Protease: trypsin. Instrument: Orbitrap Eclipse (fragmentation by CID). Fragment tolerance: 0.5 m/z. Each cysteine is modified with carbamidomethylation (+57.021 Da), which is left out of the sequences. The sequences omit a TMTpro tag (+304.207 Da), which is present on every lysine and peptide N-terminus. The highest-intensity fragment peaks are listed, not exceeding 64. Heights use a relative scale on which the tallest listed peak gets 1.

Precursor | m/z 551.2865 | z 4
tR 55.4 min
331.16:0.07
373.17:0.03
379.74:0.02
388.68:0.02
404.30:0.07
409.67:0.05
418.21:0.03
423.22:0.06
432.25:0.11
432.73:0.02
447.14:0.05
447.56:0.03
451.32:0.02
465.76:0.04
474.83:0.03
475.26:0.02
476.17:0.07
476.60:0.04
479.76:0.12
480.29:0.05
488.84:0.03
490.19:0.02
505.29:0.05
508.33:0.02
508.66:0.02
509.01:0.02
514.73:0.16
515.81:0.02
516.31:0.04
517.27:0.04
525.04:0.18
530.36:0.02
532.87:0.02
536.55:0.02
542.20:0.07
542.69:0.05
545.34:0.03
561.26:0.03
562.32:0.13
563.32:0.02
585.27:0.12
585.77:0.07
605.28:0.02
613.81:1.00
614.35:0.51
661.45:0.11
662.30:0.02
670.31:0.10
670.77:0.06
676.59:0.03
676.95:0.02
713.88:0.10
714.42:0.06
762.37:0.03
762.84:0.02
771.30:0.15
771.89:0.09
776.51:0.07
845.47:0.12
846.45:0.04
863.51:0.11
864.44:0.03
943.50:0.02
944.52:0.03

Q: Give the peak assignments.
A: 613.81 y11 2+ | 514.73 y14 3+ | 771.30 y14 2+ | 562.32 b3 | 585.27 y10 2+ | 845.47 b6-H2O | 661.45 b4 | 432.25 b6 2+ | 863.51 b6 | 670.31 y12 2+ | 713.88 y13 2+ | 776.51 b5 | 404.30 b1 | 505.29 b2 | 846.45 b6-H2O isotope | 864.44 b6 isotope | 561.26 y5 | 662.30 b4 isotope | 563.32 b3 isotope

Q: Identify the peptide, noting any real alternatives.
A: VTGVDSLGGYNHHALSDR [0.99]

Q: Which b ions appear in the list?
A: b1, b2, b3, b4, b5 and b6.